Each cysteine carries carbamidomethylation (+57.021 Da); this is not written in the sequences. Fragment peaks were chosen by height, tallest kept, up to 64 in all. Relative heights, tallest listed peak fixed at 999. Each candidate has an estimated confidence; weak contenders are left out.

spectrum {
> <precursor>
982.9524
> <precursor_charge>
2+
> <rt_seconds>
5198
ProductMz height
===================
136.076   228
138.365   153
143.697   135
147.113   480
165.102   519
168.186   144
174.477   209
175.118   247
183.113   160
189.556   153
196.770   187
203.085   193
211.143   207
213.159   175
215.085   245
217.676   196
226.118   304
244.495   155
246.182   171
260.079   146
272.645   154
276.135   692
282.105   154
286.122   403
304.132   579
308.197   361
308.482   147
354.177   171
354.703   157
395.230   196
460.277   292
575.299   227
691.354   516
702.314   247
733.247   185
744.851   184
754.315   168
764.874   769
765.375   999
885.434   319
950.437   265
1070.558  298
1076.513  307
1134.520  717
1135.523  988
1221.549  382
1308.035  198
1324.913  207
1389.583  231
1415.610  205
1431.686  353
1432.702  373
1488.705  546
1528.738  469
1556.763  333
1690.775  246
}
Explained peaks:
1135.52: y9
276.14: b2
1488.71: y12
147.11: y1
885.43: y7
702.31: b6
136.08: Imm-Y
744.85: y12^2
246.18: y2
354.18: internal-PQQ
Best hit: FQSNPQQSYYAEFEVK
Estimated confidence: 0.90
Could also be: nothing close
Modified residues: none
Monoisotopic mass: 1963.8952 Da
Mass error: -2.5 ppm
Matched intensity: 23%
Measured neutral mass: 1963.890 Da

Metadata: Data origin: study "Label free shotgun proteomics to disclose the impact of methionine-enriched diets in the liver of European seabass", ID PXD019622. Material from Dicentrarchus labrax was analysed. Experimental condition: material: liver; time: 85 days of feeding. Proteolysis was carried out with trypsin. The spectra were recorded on Q Exactive.